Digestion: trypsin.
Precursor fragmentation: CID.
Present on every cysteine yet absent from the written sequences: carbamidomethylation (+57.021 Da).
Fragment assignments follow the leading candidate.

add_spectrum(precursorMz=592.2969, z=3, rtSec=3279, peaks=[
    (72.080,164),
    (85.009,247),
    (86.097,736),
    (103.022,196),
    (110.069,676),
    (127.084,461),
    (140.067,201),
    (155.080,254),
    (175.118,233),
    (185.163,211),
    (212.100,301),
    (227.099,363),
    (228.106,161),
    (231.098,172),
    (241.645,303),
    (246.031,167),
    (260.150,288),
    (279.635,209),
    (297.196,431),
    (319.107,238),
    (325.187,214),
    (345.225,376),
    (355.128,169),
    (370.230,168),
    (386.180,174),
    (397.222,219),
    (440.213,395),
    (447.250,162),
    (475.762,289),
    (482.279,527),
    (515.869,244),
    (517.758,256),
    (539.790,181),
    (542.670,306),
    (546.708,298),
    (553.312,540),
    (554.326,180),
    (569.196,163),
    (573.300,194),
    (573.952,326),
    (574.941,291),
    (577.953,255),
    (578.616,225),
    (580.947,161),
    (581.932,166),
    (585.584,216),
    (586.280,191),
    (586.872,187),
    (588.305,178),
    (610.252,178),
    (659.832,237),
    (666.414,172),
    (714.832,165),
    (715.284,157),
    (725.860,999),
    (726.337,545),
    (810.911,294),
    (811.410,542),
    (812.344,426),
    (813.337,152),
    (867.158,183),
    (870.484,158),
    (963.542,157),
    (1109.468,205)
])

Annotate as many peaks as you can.
y1 +R at 175.118; y3 +AV at 345.225; y4 +H at 482.279; y4^2 at 241.645; y5 +A at 553.312; y6 +L at 666.414; y9 +PEA at 963.542; y10^2 +D at 539.790; y13^2 +DEQ at 725.860; y15^2 +GI at 810.911; b2 +GP at 155.080; b3 +G at 212.100; b4 +I at 325.187; b5 +D at 440.213; b8 +EQD at 812.344; b11 +PEA at 1109.468; y12-17^2 at 659.832; a2 at 127.084; imm(V) at 72.080; imm(L/I) at 86.097; imm(H) at 110.069; y15^2 isotope at 811.410

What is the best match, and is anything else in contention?
GPGIDEQDPEALAHAVR
Match probability: 99%
Could also be: none